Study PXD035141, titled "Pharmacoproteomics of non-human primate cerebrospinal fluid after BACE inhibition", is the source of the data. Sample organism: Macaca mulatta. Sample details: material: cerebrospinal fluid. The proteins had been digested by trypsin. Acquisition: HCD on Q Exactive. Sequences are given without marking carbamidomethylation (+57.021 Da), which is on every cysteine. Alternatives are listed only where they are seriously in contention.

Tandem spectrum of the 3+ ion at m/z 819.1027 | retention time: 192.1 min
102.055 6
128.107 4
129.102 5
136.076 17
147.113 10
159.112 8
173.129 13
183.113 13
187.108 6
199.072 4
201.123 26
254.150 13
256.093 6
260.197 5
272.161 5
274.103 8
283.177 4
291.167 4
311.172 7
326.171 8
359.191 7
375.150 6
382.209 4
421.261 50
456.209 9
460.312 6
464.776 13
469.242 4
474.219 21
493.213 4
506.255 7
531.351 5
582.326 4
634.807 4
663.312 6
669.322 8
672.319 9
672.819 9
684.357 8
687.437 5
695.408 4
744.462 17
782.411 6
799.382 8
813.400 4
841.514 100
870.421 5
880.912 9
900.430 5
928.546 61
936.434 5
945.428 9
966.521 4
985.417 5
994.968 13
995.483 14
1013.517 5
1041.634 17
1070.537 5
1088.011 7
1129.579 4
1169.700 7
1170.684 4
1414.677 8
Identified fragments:
  147.11 y1
  260.20 y2
  460.31 y4
  531.35 y5
  687.44 y7
  744.46 y8
  841.51 y9
  421.26 y9++
  928.55 y10
  464.78 y10++
  1041.63 y11
  201.12 b2
  272.16 b3
  359.19 b4
  474.22 b5
  684.36 b7
  799.38 b8
  900.43 b9
  1013.52 b10
  1070.54 b11
  1414.68 b15
  129.10 y1-H2O
  183.11 b2-H2O
  254.15 b3-H2O
  456.21 b5-H2O
  173.13 a2
  256.09 int. ASD-H2O
  274.10 int. ASD
  311.17 int. PGGV
  326.17 int. DPL
  375.15 int. TASD
  382.21 int. PGGVA
  469.24 int. PGGVAS
  102.06 imm(E)
Interpretation: VTASDPLDTLGSEGALSPGGVASLLK, almost certain
Modifications: none; Mass error: +0.4 ppm; Bonds covered: 18 of 25
Likely co-fragmented peptide: SPHWGSTYSVSVVETDYDHYALLYSQGSK [z=4] - y3 291.17, y5 506.26, y6 669.32, y9 966.52